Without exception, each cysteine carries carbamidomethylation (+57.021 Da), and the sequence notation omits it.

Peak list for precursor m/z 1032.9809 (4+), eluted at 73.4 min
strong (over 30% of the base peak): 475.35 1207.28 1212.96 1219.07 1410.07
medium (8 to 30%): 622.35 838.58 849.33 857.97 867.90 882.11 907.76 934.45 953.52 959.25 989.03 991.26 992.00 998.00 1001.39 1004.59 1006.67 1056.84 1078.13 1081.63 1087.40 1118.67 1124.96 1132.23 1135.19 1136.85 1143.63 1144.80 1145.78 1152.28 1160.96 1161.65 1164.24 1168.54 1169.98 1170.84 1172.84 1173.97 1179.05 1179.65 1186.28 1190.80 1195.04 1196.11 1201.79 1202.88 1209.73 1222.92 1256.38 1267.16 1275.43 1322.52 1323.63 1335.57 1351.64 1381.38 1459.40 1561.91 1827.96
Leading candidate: EWYQETHEKQQDLNIMVLASSSTVVMQDESFPACK 90%
Modified residues: only the fixed ones; Monoisotopic mass: 4127.8915 Da; Share of listed intensity explained: 42%; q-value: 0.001; Residues the ladder does not order: E1-E5, T6-L13, N14-V17, S21-V24, E29-S30, P32-K35
Annotation: y4 = 475.35; y5 = 622.35; y7 = 838.58; y8 = 953.52; b17-H2O++ = 1078.13; y9 = 1081.63; b17++ = 1087.40; y30+++ = 1132.23; b18++ = 1143.63; b19++ = 1179.05; y22++ = 1207.28; y10 = 1212.96; b31+++ = 1219.07; b20++ = 1222.92; b24++ = 1410.07; b25++ = 1459.40; b31++ = 1827.96

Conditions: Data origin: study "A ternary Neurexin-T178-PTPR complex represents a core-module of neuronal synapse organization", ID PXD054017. Species in the dataset: Mus musculus and Rattus norvegicus. Conditions of this sample: material: brain membrane fraction; treatment: affinity purification with anti-GBRG2; method: Orbitrap Elite, CID top10. The proteins underwent trypsin digestion. Expect fragment mass errors of up to 0.5 m/z.